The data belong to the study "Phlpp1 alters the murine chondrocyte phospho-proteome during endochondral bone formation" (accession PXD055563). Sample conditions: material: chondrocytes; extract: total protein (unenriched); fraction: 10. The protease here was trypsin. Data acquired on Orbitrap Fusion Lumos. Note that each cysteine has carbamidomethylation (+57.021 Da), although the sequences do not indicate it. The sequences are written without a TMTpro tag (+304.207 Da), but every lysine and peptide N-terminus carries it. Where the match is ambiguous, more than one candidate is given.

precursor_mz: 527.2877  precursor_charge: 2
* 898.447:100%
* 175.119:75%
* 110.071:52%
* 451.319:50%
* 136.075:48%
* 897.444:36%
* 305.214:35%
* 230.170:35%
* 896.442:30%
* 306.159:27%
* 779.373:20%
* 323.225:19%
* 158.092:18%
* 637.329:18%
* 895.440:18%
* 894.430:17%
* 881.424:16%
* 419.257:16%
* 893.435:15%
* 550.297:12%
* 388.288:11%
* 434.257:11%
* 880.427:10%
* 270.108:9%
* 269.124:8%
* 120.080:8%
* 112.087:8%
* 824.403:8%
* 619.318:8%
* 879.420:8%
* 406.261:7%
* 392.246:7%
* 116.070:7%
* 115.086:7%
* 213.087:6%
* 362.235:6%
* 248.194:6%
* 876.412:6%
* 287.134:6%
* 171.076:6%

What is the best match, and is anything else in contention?
GGMSLER 99%

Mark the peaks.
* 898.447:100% [n/a]
* 175.119:75% [y1]
* 110.071:52% [n/a]
* 451.319:50% [n/a]
* 136.075:48% [n/a]
* 897.444:36% [n/a]
* 305.214:35% [tag ion]
* 230.170:35% [n/a]
* 896.442:30% [n/a]
* 306.159:27% [n/a]
* 779.373:20% [n/a]
* 323.225:19% [n/a]
* 158.092:18% [y1-NH3]
* 637.329:18% [b4]
* 895.440:18% [n/a]
* 894.430:17% [n/a]
* 881.424:16% [n/a]
* 419.257:16% [b2]
* 893.435:15% [n/a]
* 550.297:12% [b3]
* 388.288:11% [n/a]
* 434.257:11% [n/a]
* 880.427:10% [n/a]
* 270.108:9% [n/a]
* 269.124:8% [n/a]
* 120.080:8% [n/a]
* 112.087:8% [immonium R-NH3]
* 824.403:8% [n/a]
* 619.318:8% [b4-H2O]
* 879.420:8% [n/a]
* 406.261:7% [n/a]
* 392.246:7% [n/a]
* 116.070:7% [n/a]
* 115.086:7% [n/a]
* 213.087:6% [n/a]
* 362.235:6% [b1]
* 248.194:6% [n/a]
* 876.412:6% [n/a]
* 287.134:6% [y2-NH3]
* 171.076:6% [n/a]

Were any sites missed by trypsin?
No missed cleavages.

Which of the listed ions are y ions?
y1.

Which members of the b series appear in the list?
b1, b2, b3 and b4.

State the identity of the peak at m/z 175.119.
The peak at m/z 175.119 is y1: the last residue (R), charge 1+.